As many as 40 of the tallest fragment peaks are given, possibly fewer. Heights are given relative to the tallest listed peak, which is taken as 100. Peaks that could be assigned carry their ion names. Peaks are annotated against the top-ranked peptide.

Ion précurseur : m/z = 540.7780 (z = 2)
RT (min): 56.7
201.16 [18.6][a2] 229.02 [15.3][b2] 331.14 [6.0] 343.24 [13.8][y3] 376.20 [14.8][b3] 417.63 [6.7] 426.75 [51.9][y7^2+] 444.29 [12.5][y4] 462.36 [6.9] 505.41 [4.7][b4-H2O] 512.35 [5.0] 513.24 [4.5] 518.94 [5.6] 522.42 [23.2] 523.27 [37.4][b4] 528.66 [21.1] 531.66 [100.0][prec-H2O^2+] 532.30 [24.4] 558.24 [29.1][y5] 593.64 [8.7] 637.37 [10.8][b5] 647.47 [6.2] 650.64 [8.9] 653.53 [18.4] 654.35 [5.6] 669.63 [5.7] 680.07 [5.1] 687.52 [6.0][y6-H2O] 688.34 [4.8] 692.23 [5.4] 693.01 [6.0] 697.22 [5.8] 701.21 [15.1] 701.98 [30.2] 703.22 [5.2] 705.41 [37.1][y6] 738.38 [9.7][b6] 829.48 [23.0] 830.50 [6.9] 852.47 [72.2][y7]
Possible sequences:
1. DIFFNTPAR, 99%
Intensity explained: 62% | Bonds covered: 5 of 8 | Neutral mass: 1079.541 Da | Order not shown by the fragments: D1-I2, P7-R9

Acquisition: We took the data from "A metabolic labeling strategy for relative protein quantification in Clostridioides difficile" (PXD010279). The biological source of the sample is Clostridioides difficile 630. Experimental condition: strain: 630Δerm; material: cells; extract: cytosolic protein fraction; medium: brain heart infusion (BHI) complex medium; time: late exponential phase; internal standard: 15N-labelled cells grown on 15N-CDCM. Proteolytic enzyme: trypsin. Setup: LTQ Orbitrap Velos, CID. Fragment masses are of low resolution, good to about 0.5 m/z.